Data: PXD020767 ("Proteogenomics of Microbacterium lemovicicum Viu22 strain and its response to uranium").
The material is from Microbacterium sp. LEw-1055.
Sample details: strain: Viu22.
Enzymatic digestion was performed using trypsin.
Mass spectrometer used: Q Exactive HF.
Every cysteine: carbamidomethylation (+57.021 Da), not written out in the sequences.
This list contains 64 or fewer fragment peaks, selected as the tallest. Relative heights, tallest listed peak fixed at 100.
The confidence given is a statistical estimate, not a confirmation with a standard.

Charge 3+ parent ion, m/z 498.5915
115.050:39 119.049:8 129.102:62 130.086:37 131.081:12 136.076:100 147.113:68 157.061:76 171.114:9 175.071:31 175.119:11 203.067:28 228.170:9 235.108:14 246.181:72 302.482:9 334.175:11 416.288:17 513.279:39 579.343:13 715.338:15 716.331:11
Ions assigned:
147.113 → y1 +K
246.181 → y2 +V
416.288 → y4 +AV
203.067 → b2 +SD
715.338 → b6
129.102 → y1-H2O
130.086 → y1-NH3
228.170 → y2-H2O
175.071 → a2
171.114 → AV internal
235.108 → YA internal
334.175 → YAV internal
513.279 → DIRQ internal
136.076 → imm. Y
First choice: SDIRQDAEYAVVK
P(correct): 0.99
Could also be: nothing close
Modifications: none | Monoisotopic mass: 1492.7522 Da | Backbone bonds with an ion: 5 of 12